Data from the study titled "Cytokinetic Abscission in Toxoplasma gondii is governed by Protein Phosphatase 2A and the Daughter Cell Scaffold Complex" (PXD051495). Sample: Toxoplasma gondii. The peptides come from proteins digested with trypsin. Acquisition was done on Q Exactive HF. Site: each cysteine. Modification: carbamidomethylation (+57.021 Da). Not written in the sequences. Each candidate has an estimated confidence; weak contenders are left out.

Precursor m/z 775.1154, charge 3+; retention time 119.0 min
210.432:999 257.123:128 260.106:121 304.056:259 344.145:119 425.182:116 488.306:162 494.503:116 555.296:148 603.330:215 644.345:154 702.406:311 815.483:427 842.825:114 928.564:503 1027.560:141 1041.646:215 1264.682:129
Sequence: QMLSIAPTLAQQLLLVDEVLK 90%
Elemental formula: C105H183N25O31S
Theoretical neutral mass: 2322.3233 Da
Precursor error: +0.5 ppm
Share of listed intensity explained: 60%
Cleavages seen: 8 of 20
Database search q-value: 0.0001
Fragment annotation: 257.12: int QQ | 260.11: b2 | 344.15: int VDE | 488.31: y4 | 555.30: b5-H2O | 603.33: y5 | 644.35: b6 | 702.41: y6 | 815.48: y7 | 928.56: y8 | 1041.65: y9 | 1264.68: b12-H2O